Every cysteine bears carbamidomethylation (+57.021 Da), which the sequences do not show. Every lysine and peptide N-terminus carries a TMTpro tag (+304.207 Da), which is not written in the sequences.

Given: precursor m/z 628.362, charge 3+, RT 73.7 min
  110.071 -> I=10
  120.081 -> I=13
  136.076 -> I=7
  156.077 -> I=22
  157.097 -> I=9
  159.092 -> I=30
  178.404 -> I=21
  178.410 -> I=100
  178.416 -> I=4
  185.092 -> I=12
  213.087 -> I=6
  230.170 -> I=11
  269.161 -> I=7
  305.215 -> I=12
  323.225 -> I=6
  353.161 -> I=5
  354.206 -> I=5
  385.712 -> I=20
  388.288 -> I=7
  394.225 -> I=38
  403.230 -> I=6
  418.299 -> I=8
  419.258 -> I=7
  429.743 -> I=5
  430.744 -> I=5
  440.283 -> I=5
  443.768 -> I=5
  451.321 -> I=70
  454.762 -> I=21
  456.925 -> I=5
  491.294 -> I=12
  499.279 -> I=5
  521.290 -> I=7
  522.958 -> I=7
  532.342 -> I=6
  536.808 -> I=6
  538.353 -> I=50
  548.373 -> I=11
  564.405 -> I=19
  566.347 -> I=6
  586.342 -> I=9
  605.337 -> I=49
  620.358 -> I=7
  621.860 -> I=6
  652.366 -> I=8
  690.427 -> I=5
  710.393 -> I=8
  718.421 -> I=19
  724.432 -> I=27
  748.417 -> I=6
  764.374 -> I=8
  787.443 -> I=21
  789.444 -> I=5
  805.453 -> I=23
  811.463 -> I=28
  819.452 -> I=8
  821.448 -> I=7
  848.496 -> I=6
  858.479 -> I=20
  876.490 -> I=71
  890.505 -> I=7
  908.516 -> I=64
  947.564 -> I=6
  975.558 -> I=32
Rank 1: WNISAVPSWSK [99%]
PTMs: only the fixed ones
Formula: C76[13C]14H137N17[15N]4O22
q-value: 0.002
Order not shown by the fragments: none
Assignments: 157.097: int PS-CO | 159.092: immonium W | 185.092: int PS | 305.215: tag ion | 354.206: y3-NH3++ | 451.321: y1+ | 454.762: y5++ | 491.294: b1+ | 538.353: y2+ | 605.337: b2+ | 690.427: a3+ | 718.421: b3+ | 724.432: y3+ | 787.443: b4-H2O+ | 805.453: b4+ | 811.463: y4+ | 848.496: a5+ | 858.479: b5-H2O+ | 876.490: b5+ | 890.505: y5-H2O+ | 908.516: y5+ | 947.564: a6+ | 975.558: b6+

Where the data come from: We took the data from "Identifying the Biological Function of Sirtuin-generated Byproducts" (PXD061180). Species: Homo sapiens. Recorded for this sample: strain: HCT116; material: cell lysate; extract: soluble fraction after 48-58 °C heat gradient; multiplexed treatments: water control, O-acetyl-ADP-ribose, ADP-ribose, nicotinamide, NAD, AMP (1 mM each). Enzyme used for proteolysis: trypsin. The spectra come from Orbitrap Fusion Lumos, and fragmentation was by HCD.